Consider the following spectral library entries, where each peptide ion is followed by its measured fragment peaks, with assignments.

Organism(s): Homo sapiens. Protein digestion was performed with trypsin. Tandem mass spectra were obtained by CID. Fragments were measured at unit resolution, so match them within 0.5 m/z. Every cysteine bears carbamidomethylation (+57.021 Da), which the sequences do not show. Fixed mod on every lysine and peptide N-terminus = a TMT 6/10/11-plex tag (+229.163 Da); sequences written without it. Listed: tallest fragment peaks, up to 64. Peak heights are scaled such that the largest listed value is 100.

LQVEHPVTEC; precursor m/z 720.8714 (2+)
280.14;2
290.05;3 = y2-H2O
298.10;3
343.24;2
376.23;2
409.15;14 = y3
418.72;16 = b5++
419.37;2
427.15;8 = y7-H2O++
428.16;2
447.27;2
467.32;7
471.23;3 = b2
502.85;28
508.22;2
516.82;37 = b7++
545.49;3
558.33;22 = b8-H2O++
560.21;8
561.17;5
567.33;14 = b8++
570.33;5 = b3
587.17;6 = y5-H2O
592.29;2
605.14;55 = y5
606.06;6 = y5 isotope
608.60;3
609.82;3
617.90;5
622.90;32 = b9-H2O++
631.86;41 = b9++
640.65;3
659.33;2
660.16;2
666.28;2
688.95;2
693.25;3
697.89;3
699.32;28 = b4
700.23;5 = b4 isotope
703.08;5
704.28;2
711.91;18 = precursor-H2O++
724.18;2
742.28;4 = y6
750.22;2
781.23;2
782.20;3
792.28;2
808.31;8
835.47;2
836.54;100 = b5
880.21;3
881.38;6
994.47;2
1004.50;2
1032.55;20 = b7
1033.57;2 = b7 isotope
1133.49;2
1137.58;2
1283.49;3
1284.52;2
1285.59;2
1286.61;2
Conf.: 0.99